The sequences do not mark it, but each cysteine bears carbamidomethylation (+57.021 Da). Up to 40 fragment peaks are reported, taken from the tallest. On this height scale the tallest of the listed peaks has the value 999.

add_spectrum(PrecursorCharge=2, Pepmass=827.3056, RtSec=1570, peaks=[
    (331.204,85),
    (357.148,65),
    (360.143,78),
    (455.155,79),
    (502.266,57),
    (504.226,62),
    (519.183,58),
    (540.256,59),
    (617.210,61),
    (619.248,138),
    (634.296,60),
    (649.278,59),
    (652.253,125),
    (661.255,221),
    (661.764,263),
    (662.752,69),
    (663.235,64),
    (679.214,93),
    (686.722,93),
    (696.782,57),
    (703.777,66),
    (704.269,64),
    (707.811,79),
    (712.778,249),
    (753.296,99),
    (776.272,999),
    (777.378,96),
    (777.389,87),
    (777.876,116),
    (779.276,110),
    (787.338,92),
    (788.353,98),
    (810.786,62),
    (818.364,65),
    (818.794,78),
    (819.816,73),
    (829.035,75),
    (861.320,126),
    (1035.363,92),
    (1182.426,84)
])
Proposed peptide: DNQNFCVPCY[+79.9663]EK
Conf.: firm
Theoretical neutral mass: 1652.6000 Da
Error: -2.1 ppm
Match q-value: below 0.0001
Species: Homo sapiens
Order not shown by the fragments: D1-N2, Q3-N4, Y10-K12
Labelled peaks: 357.15: internal NQN | 455.16: b4-NH3 | 504.23: internal FCVP | 519.18: y3 | 619.25: b5 | 679.21: y4 | 703.78: y10-H2O++ | 704.27: y10-NH3++ | 712.78: y10++ | 776.27: y5 | 779.28: b6 | 818.79: precursor-NH3++ | 861.32: b7-NH3 | 1035.36: y7 | 1182.43: y8

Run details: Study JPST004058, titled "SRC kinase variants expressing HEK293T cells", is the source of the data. Sample: Homo sapiens. Conditions of this sample: strain: HEK293T; material: cell lysate; extract: TiO2 phosphopeptide enrichment. Digested with trypsin.